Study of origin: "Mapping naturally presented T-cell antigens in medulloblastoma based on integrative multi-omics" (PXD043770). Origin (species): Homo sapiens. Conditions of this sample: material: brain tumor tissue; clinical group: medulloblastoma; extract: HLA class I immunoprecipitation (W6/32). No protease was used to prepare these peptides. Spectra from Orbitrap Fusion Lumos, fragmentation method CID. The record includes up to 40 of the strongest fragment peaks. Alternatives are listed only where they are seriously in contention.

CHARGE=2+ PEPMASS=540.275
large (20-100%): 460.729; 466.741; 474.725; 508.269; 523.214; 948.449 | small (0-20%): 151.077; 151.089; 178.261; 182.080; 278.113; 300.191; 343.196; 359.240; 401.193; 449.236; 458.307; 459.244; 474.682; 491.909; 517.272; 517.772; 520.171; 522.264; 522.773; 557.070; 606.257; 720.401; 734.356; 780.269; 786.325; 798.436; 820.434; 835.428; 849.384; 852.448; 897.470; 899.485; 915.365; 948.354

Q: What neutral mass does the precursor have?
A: 1078.535 Da, the result of (m/z minus 1.00728) times 2.

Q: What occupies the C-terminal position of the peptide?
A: L/I (leucine or isoleucine).

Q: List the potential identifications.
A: {"FPDM(+15.99)VKDVI": 0.99}

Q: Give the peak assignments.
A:
720.401	y6
835.428	y7 +D
466.741	y8++ +P
606.257	b5
734.356	b6 +K
849.384	b7 +D
948.449	b8 +V
474.725	b8++
343.196	int VKD

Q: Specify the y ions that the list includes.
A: y6, y7 and y8.

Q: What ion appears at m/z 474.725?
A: What appears at m/z 474.725 is b8++, namely the first 8 residues (FPDMVKDV), charge 2+.

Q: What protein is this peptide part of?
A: Necdin (NDN, Q99608), residues 121 to 129.